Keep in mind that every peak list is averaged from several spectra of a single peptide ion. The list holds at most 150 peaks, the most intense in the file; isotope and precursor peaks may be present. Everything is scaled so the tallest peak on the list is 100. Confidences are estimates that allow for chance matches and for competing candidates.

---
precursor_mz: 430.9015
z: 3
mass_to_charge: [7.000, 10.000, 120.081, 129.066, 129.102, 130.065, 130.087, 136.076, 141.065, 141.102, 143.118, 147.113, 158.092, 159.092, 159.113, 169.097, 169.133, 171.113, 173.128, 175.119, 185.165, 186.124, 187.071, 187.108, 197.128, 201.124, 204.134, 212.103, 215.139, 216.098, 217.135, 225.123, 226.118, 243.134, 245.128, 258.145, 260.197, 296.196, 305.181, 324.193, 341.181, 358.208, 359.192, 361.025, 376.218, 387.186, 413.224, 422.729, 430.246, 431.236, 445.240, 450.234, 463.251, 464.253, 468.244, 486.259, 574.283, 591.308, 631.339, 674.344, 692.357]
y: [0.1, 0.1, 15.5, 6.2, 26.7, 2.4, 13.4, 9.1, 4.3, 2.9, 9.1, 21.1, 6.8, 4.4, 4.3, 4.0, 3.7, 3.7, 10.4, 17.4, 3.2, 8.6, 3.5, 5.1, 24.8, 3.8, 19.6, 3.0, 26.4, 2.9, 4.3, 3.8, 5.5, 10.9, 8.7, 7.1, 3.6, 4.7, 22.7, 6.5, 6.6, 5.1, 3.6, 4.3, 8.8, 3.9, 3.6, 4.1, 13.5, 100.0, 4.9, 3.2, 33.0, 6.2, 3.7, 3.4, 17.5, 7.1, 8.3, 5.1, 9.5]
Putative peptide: ELVSGLTQSATGK
Estimated confidence: secure
Modified residues: none
Elemental formula: C54H95N15O21
Calculated mass: 1289.6827 Da
Intensity explained: 50%
From protein: Uncharacterized protein YdiZ (ydiZ, P64479)
Fragment annotation:
mz,ion
129.102,y1-H2O
130.087,y1-NH3
143.118,GL-CO internal
147.113,y1
171.113,GL internal
186.124,y2-H2O
187.108,y2-NH3
204.134,y2
215.139,a2
216.098,QS internal
225.123,b2-H2O
243.134,b2
258.145,SGL internal
305.181,y3
324.193,b3-H2O
358.208,y4-H2O
359.192,y4-NH3
376.218,y4
422.729,y9-H2O++
445.240,y5-H2O
463.251,y5
464.253,y5 isotope
468.244,b5-H2O
486.259,b5
574.283,y6-NH3
591.308,y6
674.344,y7-H2O
692.357,y7

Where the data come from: The specimen is from Escherichia coli. Fragmentation mode: HCD.